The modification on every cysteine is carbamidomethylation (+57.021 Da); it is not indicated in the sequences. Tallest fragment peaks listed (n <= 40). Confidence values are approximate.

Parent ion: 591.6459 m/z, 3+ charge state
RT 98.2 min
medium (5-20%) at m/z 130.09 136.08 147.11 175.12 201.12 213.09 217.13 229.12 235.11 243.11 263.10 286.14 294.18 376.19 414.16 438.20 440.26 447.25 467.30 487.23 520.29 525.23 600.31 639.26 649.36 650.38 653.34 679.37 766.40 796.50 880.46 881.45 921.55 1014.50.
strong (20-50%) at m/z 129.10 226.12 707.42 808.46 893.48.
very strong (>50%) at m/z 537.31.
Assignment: KIPQPDSNPFNQLFK (99%)
Mods: none; Formula: C82H125N21O23; Matched intensity: 35%; Backbone bonds with an ion: 6 of 14; Protein's organism: Mytilus edulis; Residues whose order the peaks leave open: K1-Q4, P5-S7, P9-F10, N11-L13
Labelled peaks: 147.11 (y(1)), 294.18 (y(2)), 649.36 (y(5)), 893.48 (y(7)), 447.25 (y(7)++), 467.30 (b(4)), 766.40 (b(7)), 880.46 (b(8)), 129.10 (y(1)-H2O), 130.09 (y(1)-NH3), 414.16 (internal-PDSN), 438.20 (internal-PQPD), 487.23 (internal-PFNQ), 525.23 (internal-PQPDS), 600.31 (internal-PFNQL)
Further peaks fit a co-eluting peptide: FDLTGIPPAPR, charge 2, m/z 592.33; its peaks: 175.12 (y(1)), 263.10 (b(2)), 440.26 (y(4)), 537.31 (y(5)), 707.42 (y(7)), 808.46 (y(8)), 921.55 (y(9))

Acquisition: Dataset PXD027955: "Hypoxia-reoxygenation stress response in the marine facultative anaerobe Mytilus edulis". The sample comes from Mytilus edulis. Sample conditions: material: digestive gland mitochondria; extract: phosphoprotein enrichment; treatment: hypoxia-reoxygenation (10 min anoxia, 15 min reoxygenation). Digestion was done with trypsin. MS/MS acquired on Q Exactive.